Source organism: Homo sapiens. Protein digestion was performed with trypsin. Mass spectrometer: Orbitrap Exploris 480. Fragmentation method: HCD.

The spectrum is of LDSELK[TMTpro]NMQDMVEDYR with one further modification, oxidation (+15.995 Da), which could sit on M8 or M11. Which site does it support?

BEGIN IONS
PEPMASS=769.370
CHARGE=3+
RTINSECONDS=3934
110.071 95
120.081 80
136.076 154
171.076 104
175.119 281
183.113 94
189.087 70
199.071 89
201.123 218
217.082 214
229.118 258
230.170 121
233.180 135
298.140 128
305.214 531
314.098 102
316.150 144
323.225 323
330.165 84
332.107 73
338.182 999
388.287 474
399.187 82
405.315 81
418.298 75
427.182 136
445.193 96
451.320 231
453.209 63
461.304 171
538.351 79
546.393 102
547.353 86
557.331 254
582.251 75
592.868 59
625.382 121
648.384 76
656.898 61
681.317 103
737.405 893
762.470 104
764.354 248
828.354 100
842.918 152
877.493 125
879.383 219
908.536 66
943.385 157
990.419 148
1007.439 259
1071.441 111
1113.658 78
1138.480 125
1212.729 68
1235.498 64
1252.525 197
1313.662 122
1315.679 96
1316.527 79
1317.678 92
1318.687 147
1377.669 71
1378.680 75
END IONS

It is on M11, making the peptide LDSELK[TMTpro]NMQDM[Oxidation]VEDYR. Putting the modification on M11 matches y6 at 828.354, y7 at 943.385 and y8 at 1071.441; putting it on M8 does not.

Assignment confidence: 99%
Labelled peaks: 175.119 y1, 338.182 y2, 453.209 y3, 582.251 y4, 681.317 y5, 828.354 y6, 943.385 y7, 1071.441 y8, 1316.527 y10, 229.118 b2, 316.150 b3, 445.193 b4, 764.354 y6-CH4SO, 879.383 y7-CH4SO, 1007.439 y8-CH4SO, 1138.480 y9-CH4SO, 1252.525 y10-CH4SO, 298.140 b3-H2O, 427.182 b4-H2O, 201.123 a2, 314.098 int DSE-H2O, 330.165 int SEL, 332.107 int DSE, 762.470 int SELK[TMTpro], 136.076 imm(Y), 305.214 whole tag